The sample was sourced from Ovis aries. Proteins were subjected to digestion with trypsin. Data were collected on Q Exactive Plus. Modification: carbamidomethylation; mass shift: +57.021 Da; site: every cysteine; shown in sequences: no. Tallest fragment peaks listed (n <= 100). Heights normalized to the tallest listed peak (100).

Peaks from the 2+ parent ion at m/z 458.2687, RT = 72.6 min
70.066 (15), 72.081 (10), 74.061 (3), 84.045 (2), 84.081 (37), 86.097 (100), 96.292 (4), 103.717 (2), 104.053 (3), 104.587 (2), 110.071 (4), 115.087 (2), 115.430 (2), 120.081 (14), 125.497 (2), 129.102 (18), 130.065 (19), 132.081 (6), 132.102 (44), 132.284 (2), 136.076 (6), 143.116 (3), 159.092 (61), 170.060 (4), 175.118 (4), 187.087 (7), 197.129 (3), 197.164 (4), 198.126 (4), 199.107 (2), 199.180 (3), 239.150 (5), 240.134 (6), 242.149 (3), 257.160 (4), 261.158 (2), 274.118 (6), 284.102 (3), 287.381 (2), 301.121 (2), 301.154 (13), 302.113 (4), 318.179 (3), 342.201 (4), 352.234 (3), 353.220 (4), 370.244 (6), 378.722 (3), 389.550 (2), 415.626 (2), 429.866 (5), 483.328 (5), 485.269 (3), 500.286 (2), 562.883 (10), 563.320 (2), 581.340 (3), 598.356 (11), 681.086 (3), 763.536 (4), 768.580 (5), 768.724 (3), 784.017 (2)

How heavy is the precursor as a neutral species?
914.523 Da; that is (m/z − 1.00728) times 2.

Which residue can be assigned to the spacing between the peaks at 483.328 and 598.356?
The spacing comes out at 115.028. That corresponds to aspartate (D), residue mass 115.027.

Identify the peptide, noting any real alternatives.
KQLLDWL
Match confidence: 0.95
Runners-up: none in contention

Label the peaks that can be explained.
imm Q-NH3 at 84.045 | imm K-NH3 at 84.081 | imm L/I at 86.097 | y1 at 132.102 | imm W at 159.092 | b2-H2O at 239.150 | b2-NH3 at 240.134 | internal QL at 242.149 | b2 at 257.160 | internal DW-CO at 274.118 | internal DW at 302.113 | y2 at 318.179 | internal LLD at 342.201 | b3-H2O at 352.234 | b3-NH3 at 353.220 | b3 at 370.244 | b4 at 483.328 | b5 at 598.356

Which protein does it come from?
Uncharacterized protein (JEQ12_019975, A0A6P3TAY9), residues 850 to 856.